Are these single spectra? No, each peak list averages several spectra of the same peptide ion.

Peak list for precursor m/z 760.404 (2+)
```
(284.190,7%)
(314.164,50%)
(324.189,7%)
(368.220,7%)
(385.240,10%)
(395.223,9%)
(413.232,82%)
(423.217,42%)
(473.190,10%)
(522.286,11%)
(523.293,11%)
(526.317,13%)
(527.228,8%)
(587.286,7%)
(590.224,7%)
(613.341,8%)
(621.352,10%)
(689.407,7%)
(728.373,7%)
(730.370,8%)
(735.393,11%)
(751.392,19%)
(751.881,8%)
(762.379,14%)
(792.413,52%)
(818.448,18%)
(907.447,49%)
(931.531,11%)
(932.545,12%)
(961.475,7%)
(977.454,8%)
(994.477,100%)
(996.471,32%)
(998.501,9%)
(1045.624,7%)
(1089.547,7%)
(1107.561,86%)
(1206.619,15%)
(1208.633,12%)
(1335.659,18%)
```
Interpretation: AIEVLSDGNVVFEK - almost certain, 99%
Matched intensity: 76%; Bonds covered: 10 of 13; Order not fixed by the main ion series: A1-I2, F12-K14
Peak assignments: {"314.164": "b3", "385.240": "a4", "395.223": "b4-H2O", "413.232": "b4", "423.217": "y3", "522.286": "y4", "526.317": "b5", "613.341": "b6", "621.352": "y5", "728.373": "b7", "735.393": "y6", "751.392": "parent-H2O 2+", "751.881": "parent-NH3 2+", "792.413": "y7", "907.447": "y8", "994.477": "y9", "998.501": "b10", "1089.547": "y10-H2O", "1107.561": "y10", "1206.619": "y11", "1335.659": "y12"}

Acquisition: The biological source of the sample is Zea mays. Tandem mass spectra were obtained by CID.